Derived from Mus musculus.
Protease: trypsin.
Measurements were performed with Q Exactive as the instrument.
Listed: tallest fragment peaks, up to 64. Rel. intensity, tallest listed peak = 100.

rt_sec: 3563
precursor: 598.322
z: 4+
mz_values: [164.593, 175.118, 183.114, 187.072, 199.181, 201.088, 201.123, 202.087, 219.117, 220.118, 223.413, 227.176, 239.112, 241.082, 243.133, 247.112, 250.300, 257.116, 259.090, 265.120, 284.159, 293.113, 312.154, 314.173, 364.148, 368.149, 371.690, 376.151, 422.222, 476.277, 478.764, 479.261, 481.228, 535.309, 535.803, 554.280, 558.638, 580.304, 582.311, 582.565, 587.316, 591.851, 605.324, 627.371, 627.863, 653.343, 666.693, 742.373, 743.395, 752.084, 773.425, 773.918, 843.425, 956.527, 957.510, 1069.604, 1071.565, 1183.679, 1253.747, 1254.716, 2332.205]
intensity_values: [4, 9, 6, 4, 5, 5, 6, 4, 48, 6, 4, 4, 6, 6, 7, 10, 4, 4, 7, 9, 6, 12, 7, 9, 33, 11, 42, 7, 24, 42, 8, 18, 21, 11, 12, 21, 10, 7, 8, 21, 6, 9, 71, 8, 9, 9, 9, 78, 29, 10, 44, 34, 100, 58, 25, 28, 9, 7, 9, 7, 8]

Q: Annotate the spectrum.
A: {"175.118": "y1", "476.277": "y4", "605.324": "y5", "742.373": "y6", "371.690": "y6++", "843.425": "y7", "422.222": "y7++", "956.527": "y8", "478.764": "y8++", "1069.604": "y9", "535.309": "y9++", "591.851": "y10++", "627.371": "y11++", "773.425": "y13++", "558.638": "y14+++", "247.112": "b2", "376.151": "b3", "587.316": "y5-H2O", "183.114": "b2-CH4SO", "312.154": "b3-CH4SO", "554.280": "b5-CH4SO", "219.117": "a2", "199.181": "internal-LL-CO", "201.088": "internal-EA", "201.123": "internal-SI", "227.176": "internal-LL", "239.112": "internal-TH", "243.133": "internal-EI", "265.120": "internal-YE-CO", "293.113": "internal-YE", "314.173": "internal-EAL", "220.118": "a2 isotope"}

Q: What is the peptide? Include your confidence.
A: M[+15.9949]VEEIVKYEALLLTHETSIR (prob. 99%)

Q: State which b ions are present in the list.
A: b2 and b3.

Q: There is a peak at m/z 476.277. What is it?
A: The ion at m/z 476.277 is y4, corresponding to the last 4 residues (TSIR), charge 1+.